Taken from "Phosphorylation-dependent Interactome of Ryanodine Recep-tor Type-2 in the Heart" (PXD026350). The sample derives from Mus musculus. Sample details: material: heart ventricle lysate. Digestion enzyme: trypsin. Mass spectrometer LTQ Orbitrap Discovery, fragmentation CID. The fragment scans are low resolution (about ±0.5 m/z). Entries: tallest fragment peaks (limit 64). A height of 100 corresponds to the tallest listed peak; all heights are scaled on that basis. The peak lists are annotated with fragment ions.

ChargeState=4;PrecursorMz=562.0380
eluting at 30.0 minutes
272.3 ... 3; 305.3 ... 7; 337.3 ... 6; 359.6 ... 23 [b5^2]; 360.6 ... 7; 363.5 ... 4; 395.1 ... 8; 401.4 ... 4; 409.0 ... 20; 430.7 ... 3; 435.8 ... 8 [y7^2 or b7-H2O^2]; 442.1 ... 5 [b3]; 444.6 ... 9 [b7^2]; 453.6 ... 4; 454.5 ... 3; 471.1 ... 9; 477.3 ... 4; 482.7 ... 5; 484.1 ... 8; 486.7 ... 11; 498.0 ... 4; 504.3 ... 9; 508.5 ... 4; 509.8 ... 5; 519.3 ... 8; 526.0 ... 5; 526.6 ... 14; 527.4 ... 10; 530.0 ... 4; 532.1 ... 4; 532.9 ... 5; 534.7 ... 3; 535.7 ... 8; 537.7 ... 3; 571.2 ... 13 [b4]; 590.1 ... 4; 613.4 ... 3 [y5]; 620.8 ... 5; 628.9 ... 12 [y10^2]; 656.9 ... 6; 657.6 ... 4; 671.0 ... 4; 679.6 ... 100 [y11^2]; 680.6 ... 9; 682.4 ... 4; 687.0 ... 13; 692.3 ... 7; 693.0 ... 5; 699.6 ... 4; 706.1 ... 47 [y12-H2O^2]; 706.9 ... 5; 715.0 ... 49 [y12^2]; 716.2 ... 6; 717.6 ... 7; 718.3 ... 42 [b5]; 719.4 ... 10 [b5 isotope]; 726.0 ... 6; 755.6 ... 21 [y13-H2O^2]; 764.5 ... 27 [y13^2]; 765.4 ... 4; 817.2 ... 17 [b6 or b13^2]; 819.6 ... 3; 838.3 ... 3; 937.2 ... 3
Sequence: (cam)-IRDEM(ox)VATEQERTPLQQK
Confidence: 75%
Observed mass: 2244.123 Da